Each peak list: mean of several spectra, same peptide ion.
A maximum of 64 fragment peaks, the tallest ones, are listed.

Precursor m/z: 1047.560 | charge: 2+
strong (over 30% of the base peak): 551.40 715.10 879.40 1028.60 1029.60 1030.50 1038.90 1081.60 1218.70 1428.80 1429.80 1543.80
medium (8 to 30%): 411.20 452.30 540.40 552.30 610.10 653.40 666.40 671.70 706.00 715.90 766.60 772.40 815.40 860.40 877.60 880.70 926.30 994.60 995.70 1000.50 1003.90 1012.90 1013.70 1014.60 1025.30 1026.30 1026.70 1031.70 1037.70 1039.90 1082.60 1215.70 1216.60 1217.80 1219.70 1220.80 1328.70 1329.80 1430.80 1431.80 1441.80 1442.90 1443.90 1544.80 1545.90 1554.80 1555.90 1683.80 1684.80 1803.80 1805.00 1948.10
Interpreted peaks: 411.20 is y3 | 540.40 is y4 | 653.40 is y5 | 766.60 is y6 | 879.40 is y7 | 994.60 is y8 | 1081.60 is y9 | 1218.70 is y10 | 610.10 is y10^2 | 1428.80 is y12 | 715.10 is y12^2 | 1543.80 is y13 | 772.40 is y13^2 | 452.30 is b4 | 551.40 is b5 | 666.40 is b6 | 1013.70 is b9 | 1215.70 is b11 | 1328.70 is b12 | 1441.80 is b13 | 1554.80 is b14 | 1683.80 is b15 | 1948.10 is b17 | 1038.90 is prec-18^2 | 552.30 is b5+i | 1014.60 is b9+i | 1216.60 is b11+i | 1219.70 is y10+i | 1329.80 is b12+i | 1429.80 is y12+i | 1442.90 is b13+i | 1544.80 is y13+i | 1555.90 is b14+i | 1684.80 is b15+i
Plausible peptides:
- Q(pyro)LINVDPIHSDLLLETYK (almost certain)
Matched intensity: 66%; Bonds covered: 12 of 17; Source protein: Receptor-type tyrosine-protein phosphatase C (Ptprc, P04157); Residues: 595-612; Taxon: Rattus norvegicus

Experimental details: Taxon: Rattus norvegicus. Fragmented by CID. Fragment tolerance: 0.5 m/z.